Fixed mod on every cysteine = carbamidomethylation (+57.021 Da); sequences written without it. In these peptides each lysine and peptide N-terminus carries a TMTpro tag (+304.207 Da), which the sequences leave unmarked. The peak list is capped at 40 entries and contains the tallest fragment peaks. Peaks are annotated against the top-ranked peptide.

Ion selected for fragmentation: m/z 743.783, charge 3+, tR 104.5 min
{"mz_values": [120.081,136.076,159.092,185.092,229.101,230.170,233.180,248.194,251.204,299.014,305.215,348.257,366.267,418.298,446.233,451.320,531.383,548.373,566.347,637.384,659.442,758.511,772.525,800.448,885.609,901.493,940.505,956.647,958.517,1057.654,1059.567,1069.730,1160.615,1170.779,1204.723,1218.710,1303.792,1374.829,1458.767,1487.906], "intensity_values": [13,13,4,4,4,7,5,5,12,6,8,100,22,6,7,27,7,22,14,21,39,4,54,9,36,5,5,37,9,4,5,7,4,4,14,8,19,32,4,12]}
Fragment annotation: 772.525 -> b4+, 659.442 -> b3+, 956.647 -> b6+, 885.609 -> b5+, 451.320 -> y1+, 637.384 -> y3+, 566.347 -> y2+, 136.076 -> Imm-Y, 958.517 -> y6+, 800.448 -> y4+, 305.215 -> intact tag, 531.383 -> b2+, 1069.730 -> b7+, 418.298 -> b1+, 1059.567 -> y7+, 940.505 -> y6-H2O+, 901.493 -> y5+, 1160.615 -> y8+, 1170.779 -> b8+
Best match: LLQILAITTGTYADK (very strong)
Formula: C90[13C]14H175N19[15N]4O29 | Explained intensity: 50% | Precursor neutral mass: 2228.327 Da | Residues the ladder does not order: none

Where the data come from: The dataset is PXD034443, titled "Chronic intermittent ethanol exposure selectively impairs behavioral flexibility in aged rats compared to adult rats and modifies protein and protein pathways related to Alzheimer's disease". This one is from Rattus norvegicus. Experimental condition: material: hippocampus; time: young adult (8 weeks old at start); tmt mix: ethanol gavage and water gavage rats; fraction: 12. Digest: trypsin. Data were collected on Q Exactive HF.